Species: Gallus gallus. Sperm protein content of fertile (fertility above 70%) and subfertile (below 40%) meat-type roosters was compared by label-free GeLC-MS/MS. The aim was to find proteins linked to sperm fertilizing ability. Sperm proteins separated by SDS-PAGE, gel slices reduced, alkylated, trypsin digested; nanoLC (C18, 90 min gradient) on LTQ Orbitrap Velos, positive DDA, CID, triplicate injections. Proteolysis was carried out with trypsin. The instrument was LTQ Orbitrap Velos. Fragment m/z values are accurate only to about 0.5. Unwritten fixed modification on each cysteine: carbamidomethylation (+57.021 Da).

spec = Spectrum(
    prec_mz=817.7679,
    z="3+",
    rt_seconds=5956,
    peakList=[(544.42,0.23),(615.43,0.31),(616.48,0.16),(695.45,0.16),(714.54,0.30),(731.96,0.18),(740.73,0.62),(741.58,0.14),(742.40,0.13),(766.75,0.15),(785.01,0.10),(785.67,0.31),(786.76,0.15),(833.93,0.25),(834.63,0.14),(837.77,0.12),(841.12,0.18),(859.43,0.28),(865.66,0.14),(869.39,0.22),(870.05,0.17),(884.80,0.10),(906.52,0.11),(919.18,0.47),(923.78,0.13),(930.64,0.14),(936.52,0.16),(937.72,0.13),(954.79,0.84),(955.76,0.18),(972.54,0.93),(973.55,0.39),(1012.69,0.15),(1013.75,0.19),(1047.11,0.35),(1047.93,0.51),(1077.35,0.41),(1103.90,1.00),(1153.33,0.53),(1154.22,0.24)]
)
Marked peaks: 544.42 -> y5; 615.43 -> y6 +A; 714.54 -> y7 +V; 785.67 -> y8 +A; 1013.75 -> y10 +EV; 740.73 -> y16^2+; 1012.69 -> y21^2+; 1077.35 -> y22^2+ +E; 859.43 -> b8; 972.54 -> b9 +I; 833.93 -> b17^2+; 869.39 -> b18^2+ +A; 919.18 -> b19^2+ +V; 954.79 -> b20^2+ +A; 1047.11 -> b22^2+ +NA; 1103.90 -> b23^2+ +L; 1153.33 -> b24^2+ +V; 837.77 -> y18-18^2+; 616.48 -> y6 isotope; 786.76 -> y8 isotope; 973.55 -> b9 isotope
Proposed peptides:
1. NAIEDGCVIPGAGALEVAVANALVK | 0.90
Elemental formula: C106H179N29O35S
Theoretical neutral mass: 2450.2839 Da
Cleavages seen: 12 of 24
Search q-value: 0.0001